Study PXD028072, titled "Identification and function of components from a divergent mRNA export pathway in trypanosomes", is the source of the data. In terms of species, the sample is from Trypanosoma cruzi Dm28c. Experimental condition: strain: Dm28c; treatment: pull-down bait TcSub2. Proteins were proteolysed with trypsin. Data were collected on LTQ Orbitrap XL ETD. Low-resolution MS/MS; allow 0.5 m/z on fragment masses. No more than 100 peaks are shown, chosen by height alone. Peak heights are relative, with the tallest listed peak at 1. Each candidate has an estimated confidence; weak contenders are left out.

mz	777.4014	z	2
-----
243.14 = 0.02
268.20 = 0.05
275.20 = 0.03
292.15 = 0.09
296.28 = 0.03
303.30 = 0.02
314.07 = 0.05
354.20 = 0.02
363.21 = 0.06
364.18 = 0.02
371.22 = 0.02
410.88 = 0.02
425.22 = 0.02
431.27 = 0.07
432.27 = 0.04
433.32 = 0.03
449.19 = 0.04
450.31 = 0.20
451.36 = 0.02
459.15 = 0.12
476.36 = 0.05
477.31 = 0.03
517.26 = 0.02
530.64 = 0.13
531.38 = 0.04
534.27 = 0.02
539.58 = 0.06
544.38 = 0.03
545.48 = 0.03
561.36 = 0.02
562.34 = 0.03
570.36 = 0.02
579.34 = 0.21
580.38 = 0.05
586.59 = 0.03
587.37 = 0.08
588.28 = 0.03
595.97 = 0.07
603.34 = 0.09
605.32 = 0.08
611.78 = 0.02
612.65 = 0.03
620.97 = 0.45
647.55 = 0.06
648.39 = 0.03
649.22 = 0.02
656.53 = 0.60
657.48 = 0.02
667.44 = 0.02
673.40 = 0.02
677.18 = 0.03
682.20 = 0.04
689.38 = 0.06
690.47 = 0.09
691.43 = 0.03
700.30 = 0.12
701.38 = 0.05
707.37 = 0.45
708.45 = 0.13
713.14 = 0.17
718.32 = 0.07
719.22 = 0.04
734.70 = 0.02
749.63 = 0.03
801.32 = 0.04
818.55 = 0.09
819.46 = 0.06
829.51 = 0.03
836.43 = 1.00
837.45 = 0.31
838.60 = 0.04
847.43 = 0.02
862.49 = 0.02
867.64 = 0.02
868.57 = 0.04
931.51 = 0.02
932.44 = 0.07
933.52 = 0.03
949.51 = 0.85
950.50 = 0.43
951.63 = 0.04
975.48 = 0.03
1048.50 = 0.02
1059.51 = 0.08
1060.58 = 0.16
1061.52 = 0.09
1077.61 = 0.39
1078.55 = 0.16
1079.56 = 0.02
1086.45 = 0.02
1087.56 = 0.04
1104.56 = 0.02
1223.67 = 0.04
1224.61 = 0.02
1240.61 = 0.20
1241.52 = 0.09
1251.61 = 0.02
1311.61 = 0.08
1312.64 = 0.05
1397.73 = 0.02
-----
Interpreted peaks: 836.43 = y6, 949.51 = y7, 656.53 = y10(2+), 620.97 = y9(2+), 707.37 = y5, 950.50 = y7 13C, 1077.61 = y8, 837.45 = y6 13C, 579.34 = y4, 1240.61 = y9, 450.31 = y3, 713.14 = y11(2+), 1060.58 = y8-17, 1078.55 = y8 13C, 708.45 = y5 13C, 700.30 = b6-18, 459.15 = b4-18, 1241.52 = y9 13C, 1061.52 = y8-17 13C, 587.37 = b5-18, 605.32 = b5, 1311.61 = y10, 1059.51 = y8-18, 718.32 = b6, 689.38 = y5-18, 580.38 = y4 13C, 1312.64 = y10 13C, 1087.56 = b9-17, 719.22 = b6 13C, 449.19 = a4, 975.48 = b8, 562.34 = y4-17, 829.51 = b7-18, 931.51 = y7-18, 243.14 = b2, 303.30 = y2, 561.36 = y4-18, 847.43 = b7, 1086.45 = b9-18, 1104.56 = b9, 1251.61 = b10, 451.36 = y3 13C
Peptide: ELAYQIEQEFKR (99%)
PTMs: none; Formula: C70H108N18O22; Precursor mass error: -0.2 ppm; Backbone bonds with an ion: 10 of 11; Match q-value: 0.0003; Source protein: RNA helicase (TCDM_04204, V5B1V6); Position in protein: 120-131